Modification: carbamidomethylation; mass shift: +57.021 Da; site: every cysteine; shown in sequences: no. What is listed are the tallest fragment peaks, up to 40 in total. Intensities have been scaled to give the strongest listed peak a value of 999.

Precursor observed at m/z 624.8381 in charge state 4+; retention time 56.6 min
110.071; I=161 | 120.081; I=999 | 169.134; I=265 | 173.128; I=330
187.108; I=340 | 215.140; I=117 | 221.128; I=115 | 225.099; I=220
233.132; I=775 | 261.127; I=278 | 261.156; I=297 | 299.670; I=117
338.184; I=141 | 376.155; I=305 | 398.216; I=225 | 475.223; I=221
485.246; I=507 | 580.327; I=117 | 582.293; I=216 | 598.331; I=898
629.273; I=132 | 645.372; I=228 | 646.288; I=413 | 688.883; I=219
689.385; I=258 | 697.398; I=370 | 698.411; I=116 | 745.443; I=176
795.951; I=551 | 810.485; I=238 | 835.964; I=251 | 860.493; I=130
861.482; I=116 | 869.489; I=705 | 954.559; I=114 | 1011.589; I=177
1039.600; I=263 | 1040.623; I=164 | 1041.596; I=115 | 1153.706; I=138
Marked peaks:
261.16 y2 +NK
398.22 y3 +H
485.25 y4 +S
598.33 y5 +L
299.67 y5²⁺
697.40 y6 +V
810.49 y7 +L
1039.60 y9 +TQ
645.37 y11²⁺ +HI
688.88 y12²⁺ +S
795.95 y14²⁺ +TL
869.49 y15²⁺ +F
261.13 b2 +M(ox)L
376.16 b3 +D
475.22 b4 +V
646.29 b6 +NG
580.33 y5-H2O
860.49 y15-H2O²⁺
582.29 b6-CH4SO
233.13 a2
215.14 int. TL
225.10 int. SH
338.18 int. LSH
110.07 imm(H)
120.08 imm(F)
689.39 y12²⁺ 13C
Assignment: M(ox)LDVNGLFTLSHITQLVLSHNK (very strong, 99%)
Calculated monoisotopic mass: 2495.3206 Da | Error: +1.1 ppm | Intensity explained: 78% | From protein: Ras suppressor protein 1 (RSU1, Q15404)

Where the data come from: The sample analysed here came from Homo sapiens. MS/MS fragmentation: HCD.